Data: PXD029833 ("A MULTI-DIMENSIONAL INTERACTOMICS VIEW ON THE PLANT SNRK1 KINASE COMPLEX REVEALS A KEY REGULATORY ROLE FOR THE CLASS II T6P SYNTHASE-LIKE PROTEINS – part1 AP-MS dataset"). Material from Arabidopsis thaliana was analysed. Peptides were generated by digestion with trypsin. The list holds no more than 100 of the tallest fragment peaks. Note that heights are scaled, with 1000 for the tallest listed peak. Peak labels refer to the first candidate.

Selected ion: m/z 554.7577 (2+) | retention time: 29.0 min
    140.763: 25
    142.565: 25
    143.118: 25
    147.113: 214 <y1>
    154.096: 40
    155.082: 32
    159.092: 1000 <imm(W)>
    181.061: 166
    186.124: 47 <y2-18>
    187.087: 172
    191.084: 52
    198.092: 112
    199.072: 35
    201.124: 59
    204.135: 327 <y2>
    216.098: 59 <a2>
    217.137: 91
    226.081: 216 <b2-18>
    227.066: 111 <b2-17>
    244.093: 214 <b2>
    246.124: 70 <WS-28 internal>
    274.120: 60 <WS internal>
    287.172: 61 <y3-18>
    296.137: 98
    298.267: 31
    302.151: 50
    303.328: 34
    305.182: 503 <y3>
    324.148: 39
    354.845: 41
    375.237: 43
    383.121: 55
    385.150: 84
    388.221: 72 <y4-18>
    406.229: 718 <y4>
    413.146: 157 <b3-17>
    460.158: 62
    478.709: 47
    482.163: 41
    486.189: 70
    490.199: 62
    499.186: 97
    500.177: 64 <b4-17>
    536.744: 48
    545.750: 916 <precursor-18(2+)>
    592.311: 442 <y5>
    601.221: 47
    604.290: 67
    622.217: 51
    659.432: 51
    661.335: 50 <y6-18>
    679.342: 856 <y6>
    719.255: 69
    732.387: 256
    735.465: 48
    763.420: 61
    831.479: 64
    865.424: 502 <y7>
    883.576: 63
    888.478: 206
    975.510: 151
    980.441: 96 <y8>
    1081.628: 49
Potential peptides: {"QDWSWTTGK": 0.99}
Theoretical neutral mass: 1107.4985 Da | Precursor error: +2.1 ppm | Share of listed intensity explained: 70% | Bond coverage: 8 of 8 | Observed mass: 1107.501 Da | Stretches of unproven order: none
Apparently also in the isolation window: MSGVDLELSR, charge 2, m/z 553.78; its peaks: y3 375.24; b5 490.20; y6 732.39; y8 888.48; y9 975.51